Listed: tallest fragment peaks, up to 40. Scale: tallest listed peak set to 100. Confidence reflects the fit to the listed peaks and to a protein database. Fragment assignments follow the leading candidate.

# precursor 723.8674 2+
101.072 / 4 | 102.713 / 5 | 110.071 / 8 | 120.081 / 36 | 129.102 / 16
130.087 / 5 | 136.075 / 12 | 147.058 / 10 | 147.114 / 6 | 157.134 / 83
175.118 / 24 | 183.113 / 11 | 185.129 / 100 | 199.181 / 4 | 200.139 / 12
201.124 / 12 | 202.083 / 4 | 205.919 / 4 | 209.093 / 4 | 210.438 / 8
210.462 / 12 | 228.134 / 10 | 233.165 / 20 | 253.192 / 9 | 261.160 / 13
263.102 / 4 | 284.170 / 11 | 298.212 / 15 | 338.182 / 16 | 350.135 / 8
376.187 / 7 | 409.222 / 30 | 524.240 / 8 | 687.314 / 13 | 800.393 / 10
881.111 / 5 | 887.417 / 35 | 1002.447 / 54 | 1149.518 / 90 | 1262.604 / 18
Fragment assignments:
y1 +R	175.118
y2 +Y	338.182
y3 +A	409.222
y4 +D	524.240
y5 +Y	687.314
y6 +L	800.393
y7 +S	887.417
y8 +D	1002.447
y9 +F	1149.518
y10 +I	1262.604
b2 +AL	185.129
b3 +I	298.212
a2	157.134
internal SL-H2O	183.113
internal SL	201.124
internal IF-CO	233.165
internal IF	261.160
internal FD	263.102
internal FDS	350.135
internal IFD	376.187
imm F	120.081
imm Y	136.075
Best match: ALIFDSLYDAYR
Reliability: 99%
Explained intensity: 82% | Bond coverage: 10 of 11 | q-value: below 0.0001 | Organism: Bacillus subtilis | Residues the ladder does not order: A1-L2

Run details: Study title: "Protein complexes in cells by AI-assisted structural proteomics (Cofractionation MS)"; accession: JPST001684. Species: Bacillus subtilis subsp. subtilis str. 168. Digestion: trypsin. Acquisition was done on Q Exactive.